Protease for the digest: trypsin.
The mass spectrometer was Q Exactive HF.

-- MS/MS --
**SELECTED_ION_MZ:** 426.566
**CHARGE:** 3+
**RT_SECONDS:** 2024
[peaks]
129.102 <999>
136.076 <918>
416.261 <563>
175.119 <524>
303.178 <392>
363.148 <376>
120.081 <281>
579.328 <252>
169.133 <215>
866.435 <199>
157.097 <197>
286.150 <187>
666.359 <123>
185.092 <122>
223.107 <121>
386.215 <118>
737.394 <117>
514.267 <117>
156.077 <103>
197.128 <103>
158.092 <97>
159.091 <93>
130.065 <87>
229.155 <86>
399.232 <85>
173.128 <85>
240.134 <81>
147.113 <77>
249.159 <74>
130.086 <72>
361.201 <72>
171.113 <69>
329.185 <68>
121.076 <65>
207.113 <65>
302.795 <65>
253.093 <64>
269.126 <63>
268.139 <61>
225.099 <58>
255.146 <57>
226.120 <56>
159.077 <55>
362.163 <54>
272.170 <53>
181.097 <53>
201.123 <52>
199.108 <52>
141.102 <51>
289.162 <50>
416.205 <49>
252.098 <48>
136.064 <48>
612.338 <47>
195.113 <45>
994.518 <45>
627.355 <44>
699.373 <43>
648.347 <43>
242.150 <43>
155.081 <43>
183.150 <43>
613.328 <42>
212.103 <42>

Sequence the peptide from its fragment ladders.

A precursor at m/z 426.566 with charge 3+ means a neutral mass of 1276.676 Da.

y fragments, read from the C-terminus, starting with one water and one proton (19.018):
y1 175.119: +156.101 = R
y2 303.178: +128.059 = Q
y3 416.261: +113.083 = L/I
y4 579.328: +163.067 = Y
y5 666.359: +87.031 = S
y6 737.394: +71.035 = A
y7 866.435: +129.041 = E
y8 994.518: +128.083 = K
Between the last y ion and the whole peptide (MH+): 283.17 = residues left unassigned

b ladder, read from the N-terminal end, beginning with a proton (1.007):
b2 185.092: +184.085 = a gap that may be P + S (this step gives no order)
b(n) 612.338: +427.246 = residues left unassigned
b(n) 699.373: +87.035 = S

b 185.092 plus y 994.518 differs from the neutral mass plus two protons by 99.08 = V

Sequence with mass gaps: {184.085}VKEASYLQR. Read L as L or I.

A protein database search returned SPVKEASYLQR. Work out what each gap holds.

184.085 Da is SP, whose residues add up to 184.085.
Its calculated mass is 1276.678 Da, and the precursor gives 1276.676.

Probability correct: 99%
Matched peaks:
* 136.08 = Y immonium
* 157.10 = a2
* 158.09 = y1-NH3
* 159.08 = internal AS
* 169.13 = internal PV-CO
* 175.12 = y1
* 185.09 = b2
* 197.13 = internal PV
* 242.15 = internal LQ
* 286.15 = y2-NH3
* 303.18 = y2
* 329.19 = internal KEA
* 399.23 = y3-NH3
* 416.26 = y3
* 579.33 = y4
* 612.34 = b6
* 648.35 = y5-H2O
* 666.36 = y5
* 699.37 = b7
* 737.39 = y6
* 866.44 = y7
* 994.52 = y8